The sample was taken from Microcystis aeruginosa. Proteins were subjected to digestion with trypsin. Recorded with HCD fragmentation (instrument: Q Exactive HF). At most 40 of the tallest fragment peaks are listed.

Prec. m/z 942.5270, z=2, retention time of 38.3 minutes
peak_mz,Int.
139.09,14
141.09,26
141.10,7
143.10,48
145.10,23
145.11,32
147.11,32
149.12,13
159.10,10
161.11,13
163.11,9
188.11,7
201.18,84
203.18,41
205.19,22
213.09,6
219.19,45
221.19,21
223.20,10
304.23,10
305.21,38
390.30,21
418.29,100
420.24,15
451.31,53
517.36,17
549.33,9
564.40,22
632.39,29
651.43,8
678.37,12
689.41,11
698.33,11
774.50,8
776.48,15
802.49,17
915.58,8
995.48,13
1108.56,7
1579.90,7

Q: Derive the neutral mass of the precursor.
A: M = (m/z − 1.00728) × 2 = 1883.039 Da.

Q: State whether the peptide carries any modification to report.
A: The answer is yes: an iTRAQ 8-plex tag on the N-terminus and an iTRAQ 8-plex tag on K11.

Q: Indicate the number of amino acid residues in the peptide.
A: 11 amino acid residues.

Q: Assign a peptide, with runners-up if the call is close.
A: [+304.2054]-IMEMEGLPDLK[+304.2054]
Certainty: 99%

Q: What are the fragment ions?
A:
mz,ion
451.31,y1
564.40,y2
776.48,y4
418.29,b1
549.33,b2
678.37,b3
995.48,b6
1108.56,b7
390.30,a1
305.21,tag ion

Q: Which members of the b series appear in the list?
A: b1, b2, b3, b6 and b7.